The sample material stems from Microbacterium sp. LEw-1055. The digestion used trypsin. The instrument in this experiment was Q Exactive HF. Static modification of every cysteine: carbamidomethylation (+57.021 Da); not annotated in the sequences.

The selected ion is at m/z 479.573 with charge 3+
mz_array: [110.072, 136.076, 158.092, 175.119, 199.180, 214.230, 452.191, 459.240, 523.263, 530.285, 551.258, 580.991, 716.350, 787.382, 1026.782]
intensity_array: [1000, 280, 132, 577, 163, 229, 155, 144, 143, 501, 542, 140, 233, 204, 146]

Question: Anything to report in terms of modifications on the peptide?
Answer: No modification to report.

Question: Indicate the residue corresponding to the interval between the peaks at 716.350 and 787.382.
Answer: A residue mass of 71.037, that of alanine (A), matches the observed gap of 71.032.

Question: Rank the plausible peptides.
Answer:
- HEAGGVVAADAFHR, confident, 99%

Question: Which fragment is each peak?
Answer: [(110.072, "immonium H"), (175.119, "y1"), (551.258, "b6"), (530.285, "y4"), (716.350, "y6"), (787.382, "y7"), (452.191, "b5"), (459.240, "y3"), (523.263, "a6"), (158.092, "y1-NH3")]

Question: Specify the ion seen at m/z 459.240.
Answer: Ion: y3. m/z: 459.240. Corresponds to the last 3 residues (FHR), charge 1+.

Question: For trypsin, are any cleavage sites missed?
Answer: Zero missed sites.

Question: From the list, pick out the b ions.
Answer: b5 and b6.

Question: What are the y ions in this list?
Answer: y1, y3, y4, y6 and y7.